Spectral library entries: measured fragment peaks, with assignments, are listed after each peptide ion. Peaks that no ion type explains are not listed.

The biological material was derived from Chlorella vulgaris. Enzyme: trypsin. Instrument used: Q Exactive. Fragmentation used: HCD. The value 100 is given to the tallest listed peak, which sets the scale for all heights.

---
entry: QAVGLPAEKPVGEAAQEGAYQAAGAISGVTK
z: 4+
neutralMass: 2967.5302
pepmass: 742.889
peak_list:
  - [101.071, 25, "a1+"]
  - [102.055, 11, "imm. E"]
  - [129.102, 19, "y1-H2O+"]
  - [136.076, 100, "imm. Y"]
  - [147.112, 13, "y1+"]
  - [169.097, 8, "int. PA"]
  - [172.107, 9, "a2+"]
  - [187.071, 8, "int. GE"]
  - [200.103, 28, "b2+"]
  - [201.124, 7, "int. IS"]
  - [248.160, 17, "y2+"]
  - [254.149, 8, "int. PVG"]
  - [258.107, 12, "int. QE"]
  - [271.140, 7, "int. AAQ"]
  - [282.144, 14, "b3-NH3+"]
  - [292.129, 24, "int. YQ"]
  - [298.139, 7, "int. PAE"]
  - [299.171, 22, "b3+"]
  - [315.131, 9, "int. QEG"]
  - [339.165, 25, "b4-NH3+"]
  - [356.193, 8, "b4+"]
  - [404.250, 14, "y4+"]
  - [426.237, 10, "int. PAEK"]
  - [441.282, 7, "a5+"]
  - [451.266, 13, "b5-H2O+"]
  - [452.252, 13, "b5-NH3+"]
  - [469.278, 20, "b5+"]
  - [491.282, 23, "y5+"]
  - [674.371, 9, "b14++"]
  - [675.402, 9, "y7+"]
  - [732.425, 45, "y8+"]
  - [803.461, 45, "y9+"]
  - [874.499, 39, "y10+"]
  - [893.456, 8, "b19-H2O++"]
  - [985.526, 9, "y11-NH3+"]
  - [1002.555, 13, "y11+"]
  - [1165.625, 9, "y12+"]
Assignment confidence: firm

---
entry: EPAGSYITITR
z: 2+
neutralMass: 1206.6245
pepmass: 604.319
peak_list:
  - [101.071, 8, "int. AG-CO"]
  - [102.055, 8, "a1+"]
  - [117.065, 4, "int. GS-CO"]
  - [129.066, 14, "int. AG"]
  - [136.076, 28, "imm. Y"]
  - [141.102, 11, "int. PA-CO"]
  - [145.060, 7, "int. GS"]
  - [158.092, 7, "y1-NH3+"]
  - [169.097, 11, "int. PA"]
  - [175.119, 27, "y1+"]
  - [198.087, 29, "int. AGS-H2O"]
  - [199.107, 14, "a2+"]
  - [209.092, 37, "b2-H2O+"]
  - [215.138, 7, "int. IT"]
  - [216.098, 14, "int. AGS"]
  - [223.107, 9, "int. SY-CO"]
  - [226.117, 4, "int. PAG"]
  - [227.102, 5, "b2+"]
  - [251.101, 7, "int. SY"]
  - [259.140, 17, "y2-NH3+"]
  - [276.166, 25, "y2+"]
  - [280.129, 7, "b3-H2O+"]
  - [337.150, 20, "b4-H2O+"]
  - [379.161, 13, "int. AGSY"]
  - [389.250, 24, "y3+"]
  - [424.183, 21, "b5-H2O+"]
  - [473.273, 4, "y4-NH3+"]
  - [490.298, 100, "y4+"]
  - [539.799, 6, "y10++"]
  - [766.445, 73, "y6+"]
  - [853.477, 37, "y7+"]
  - [892.483, 4, "y8-H2O+"]
  - [910.498, 49, "y8+"]
  - [963.526, 6, "y9-H2O+"]
  - [981.536, 51, "y9+"]
Assignment confidence: firm

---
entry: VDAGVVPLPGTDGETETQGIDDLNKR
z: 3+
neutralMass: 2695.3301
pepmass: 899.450
peak_list:
  - [101.071, 5, "imm. Q"]
  - [129.102, 6, "int. GV-CO"]
  - [155.081, 3, "int. PG"]
  - [157.097, 3, "int. GV"]
  - [169.133, 4, "int. VP-CO"]
  - [171.149, 3, "int. VV-CO"]
  - [175.119, 13, "y1+"]
  - [183.149, 13, "int. PL-CO"]
  - [187.071, 4, "int. DA"]
  - [187.107, 3, "a2+"]
  - [197.128, 6, "int. VP"]
  - [199.144, 4, "int. VV"]
  - [211.143, 10, "int. PL"]
  - [215.102, 11, "b2+"]
  - [228.134, 18, "int. LN"]
  - [244.092, 19, "int. DAG"]
  - [256.129, 4, "int. PGT"]
  - [256.165, 4, "int. GVV"]
  - [286.139, 5, "b3+"]
  - [315.165, 16, "a4+"]
  - [325.149, 8, "b4-H2O+"]
  - [327.202, 7, "int. AGVV"]
  - [343.160, 61, "b4+"]
  - [371.154, 16, "int. PGTD"]
  - [414.234, 19, "a5+"]
  - [417.256, 3, "y3+"]
  - [424.214, 4, "b5-H2O+"]
  - [442.228, 46, "b5+"]
  - [513.302, 4, "a6+"]
  - [530.340, 13, "y4+"]
  - [541.298, 6, "b6+"]
  - [557.218, 6, "int. PGTDGE"]
  - [645.365, 12, "y5+"]
  - [760.392, 7, "y6+"]
  - [788.390, 7, "y14++"]
  - [924.930, 3, "y17++"]
  - [930.497, 11, "y8+"]
  - [964.450, 12, "y18-H2O++"]
  - [964.950, 16, "y18-NH3++"]
  - [973.456, 100, "y18++"]
  - [1029.999, 7, "y19++"]
  - [1058.555, 4, "y9+"]
  - [1069.518, 4, "y20-H2O++"]
  - [1078.526, 40, "y20++"]
  - [1128.059, 14, "y21++"]
  - [1159.606, 8, "y10+"]
  - [1288.642, 4, "y11+"]
  - [1389.698, 7, "y12+"]
  - [1575.760, 8, "y14+"]
  - [1945.902, 4, "y18+"]
Assignment confidence: firm

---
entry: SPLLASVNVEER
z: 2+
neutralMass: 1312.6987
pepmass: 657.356
peak_list:
  - [102.055, 9, "imm. E"]
  - [157.097, 36, "a2+"]
  - [158.092, 5, "y1-NH3+"]
  - [159.076, 6, "int. AS"]
  - [175.119, 21, "y1+"]
  - [183.149, 18, "int. PL-CO"]
  - [185.092, 45, "b2+"]
  - [199.180, 7, "int. LL-CO"]
  - [211.144, 19, "int. PL"]
  - [227.175, 6, "int. LL"]
  - [280.166, 16, "b3-H2O+"]
  - [298.176, 61, "b3+"]
  - [301.151, 6, "int. SVN"]
  - [304.161, 14, "y2+"]
  - [313.187, 6, "int. VNV"]
  - [324.227, 9, "int. PLL"]
  - [383.264, 9, "a4+"]
  - [411.261, 13, "b4+"]
  - [482.295, 7, "b5+"]
  - [646.314, 14, "y5+"]
  - [745.381, 13, "y6+"]
  - [832.415, 57, "y7+"]
  - [903.452, 100, "y8+"]
  - [1016.536, 53, "y9+"]
  - [1129.621, 19, "y10+"]
Assignment confidence: firm

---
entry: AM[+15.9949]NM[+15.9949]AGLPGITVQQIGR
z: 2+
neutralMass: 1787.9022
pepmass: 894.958
peak_list:
  - [101.071, 3, "imm. Q"]
  - [155.081, 4, "b2-CH4SO+"]
  - [175.119, 6, "y1+"]
  - [219.079, 7, "b2+"]
  - [232.140, 8, "y2+"]
  - [242.150, 3, "int. QI"]
  - [262.085, 9, "int. M[+15.9949]N"]
  - [269.124, 2, "b3-CH4SO+"]
  - [333.123, 9, "b3+"]
  - [345.223, 3, "y3+"]
  - [390.142, 6, "int. NM[+15.9949]AG"]
  - [409.121, 3, "int. M[+15.9949]NM[+15.9949]"]
  - [416.160, 2, "b4-CH4SO+"]
  - [473.282, 4, "y4+"]
  - [480.158, 6, "b4+"]
  - [544.219, 4, "b6-CH4SO+"]
  - [551.193, 1, "b5+"]
  - [601.339, 5, "y5+"]
  - [693.305, 5, "a7+"]
  - [700.407, 2, "y6+"]
  - [704.268, 4, "b7-NH3+"]
  - [721.299, 4, "b7+"]
  - [801.460, 12, "y7+"]
  - [971.563, 7, "y9+"]
  - [1051.583, 3, "y10-NH3+"]
  - [1068.614, 100, "y10+"]
  - [1238.721, 19, "y12+"]
  - [1309.759, 9, "y13+"]
Assignment confidence: firm

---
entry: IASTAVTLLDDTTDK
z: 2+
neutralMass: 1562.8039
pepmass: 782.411
peak_list:
  - [129.102, 50, "y1-H2O+"]
  - [130.086, 11, "y1-NH3+"]
  - [143.118, 28, "int. AV-CO"]
  - [147.113, 28, "y1+"]
  - [155.081, 10, "int. TA-H2O"]
  - [157.134, 60, "a2+"]
  - [159.077, 10, "int. AS"]
  - [171.113, 12, "int. AV"]
  - [173.092, 20, "int. TA"]
  - [185.128, 62, "b2+"]
  - [197.128, 10, "int. TL-H2O"]
  - [199.180, 9, "int. LL-CO"]
  - [215.139, 8, "int. TL"]
  - [227.174, 7, "int. LL"]
  - [242.114, 25, "int. AST-H2O"]
  - [244.129, 20, "y2-H2O+"]
  - [244.167, 8, "a3+"]
  - [254.150, 11, "b3-H2O+"]
  - [260.124, 9, "int. AST"]
  - [262.140, 9, "y2+"]
  - [272.160, 20, "b3+"]
  - [331.162, 18, "int. ASTA"]
  - [355.197, 24, "b4-H2O+"]
  - [363.185, 8, "y3+"]
  - [444.246, 9, "b5+"]
  - [464.235, 33, "y4+"]
  - [579.262, 25, "y5+"]
  - [694.284, 27, "y6+"]
  - [807.366, 44, "y7+"]
  - [920.459, 39, "y8+"]
  - [1021.504, 100, "y9+"]
  - [1120.573, 56, "y10+"]
  - [1191.594, 28, "y11+"]
  - [1292.643, 10, "y12+"]
  - [1450.736, 8, "y14+"]
Assignment confidence: firm